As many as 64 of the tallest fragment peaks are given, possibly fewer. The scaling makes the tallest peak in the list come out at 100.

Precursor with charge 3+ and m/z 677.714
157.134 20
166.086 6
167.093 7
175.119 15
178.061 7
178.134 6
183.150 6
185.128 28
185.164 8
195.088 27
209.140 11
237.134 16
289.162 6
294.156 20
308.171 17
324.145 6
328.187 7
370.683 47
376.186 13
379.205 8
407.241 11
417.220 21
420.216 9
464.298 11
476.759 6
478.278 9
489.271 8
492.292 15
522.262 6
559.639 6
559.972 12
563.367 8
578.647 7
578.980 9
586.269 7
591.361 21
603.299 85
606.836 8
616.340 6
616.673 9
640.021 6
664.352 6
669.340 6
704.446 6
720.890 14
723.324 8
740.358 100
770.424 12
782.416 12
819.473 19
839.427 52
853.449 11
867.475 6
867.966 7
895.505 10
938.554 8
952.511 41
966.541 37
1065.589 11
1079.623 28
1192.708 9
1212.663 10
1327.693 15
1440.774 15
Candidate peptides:
- IALGHVIDFILVHWQNR (very strong)
Elemental formula: C96H147N27O22 | Calculated monoisotopic mass: 2030.1214 Da | Bonds covered: 15 of 16 | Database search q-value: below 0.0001 | Observed mass: 2030.120 Da | Stretches of unproven order: G4-H5
Fragment assignments: 157.134 [a2], 167.093 [internal-GH-CO], 175.119 [y1], 185.128 [b2], 195.088 [internal-GH], 209.140 [internal-HV-CO], 237.134 [internal-HV], 289.162 [y2], 294.156 [internal-GHV], 308.171 [internal-LGH], 324.145 [internal-HW], 328.187 [internal-VID], 370.683 [y5++], 376.186 [internal-IDF], 379.205 [internal-ALGH], 407.241 [internal-LGHV], 417.220 [y3], 420.216 [y6++], 464.298 [a5], 476.759 [y7++], 489.271 [internal-IDFI], 492.292 [b5], 563.367 [a6], 578.647 [y14+++], 578.980 [y14+++ isotope], 586.269 [y4-NH3], 591.361 [b6], 603.299 [y4], 606.836 [y9++], 616.340 [y15+++], 616.673 [y15+++ isotope], 640.021 [y16+++], 664.352 [y10++], 704.446 [b7], 720.890 [y11++], 740.358 [y5], 770.424 [y12++], 819.473 [b8], 839.427 [y6], 952.511 [y7], 966.541 [b9], 1065.589 [y8], 1079.623 [b10], 1192.708 [b11], 1212.663 [y9], 1327.693 [y10], 1440.774 [y11]

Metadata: Proteolytic enzyme: trypsin. The instrument in this experiment was Q Exactive.